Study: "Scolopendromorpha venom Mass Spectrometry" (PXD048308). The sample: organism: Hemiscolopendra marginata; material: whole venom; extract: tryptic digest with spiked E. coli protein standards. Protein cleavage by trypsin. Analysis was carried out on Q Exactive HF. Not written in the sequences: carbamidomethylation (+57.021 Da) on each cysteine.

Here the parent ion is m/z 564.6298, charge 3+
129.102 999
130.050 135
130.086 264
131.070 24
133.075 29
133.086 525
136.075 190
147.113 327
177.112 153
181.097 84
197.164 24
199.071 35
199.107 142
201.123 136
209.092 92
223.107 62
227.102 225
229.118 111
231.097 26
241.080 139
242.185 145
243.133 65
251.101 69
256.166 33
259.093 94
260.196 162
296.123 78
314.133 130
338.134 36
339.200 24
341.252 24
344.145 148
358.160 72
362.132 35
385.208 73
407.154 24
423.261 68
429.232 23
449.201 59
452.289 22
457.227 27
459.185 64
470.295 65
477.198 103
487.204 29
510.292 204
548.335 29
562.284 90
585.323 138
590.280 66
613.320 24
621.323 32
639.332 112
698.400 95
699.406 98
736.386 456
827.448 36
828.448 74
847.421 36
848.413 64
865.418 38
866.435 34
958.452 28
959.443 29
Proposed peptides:
1. LKVEDLEEPESYLK (0.99)
Modified residues: none
Elemental formula: C76H122N16O27
Protein match: SLPTX10 (A0A646QD99)
Residues: 24-37
Termini: one end was not made by the enzyme
Residues whose order the peaks leave open: L1-K2
Fragment assignments: 129.102 y(1)-H2O, 130.086 y(1)-NH3, 136.075 Y immonium, 147.113 y(1), 242.185 b(2), 260.196 y(2), 296.123 int. PES-H2O, 314.133 int. PES, 341.252 b(3), 344.145 int. VED, 358.160 int. EDL, 423.261 y(3), 452.289 b(4)-H2O, 457.227 int. VEDL, 470.295 b(4), 477.198 int. PESY, 487.204 int. EDLE, 510.292 y(4), 585.323 b(5), 590.280 int. PESYL, 621.323 y(5)-H2O, 639.332 y(5), 698.400 b(6), 736.386 y(6), 827.448 b(7), 847.421 y(7)-H2O, 865.418 y(7)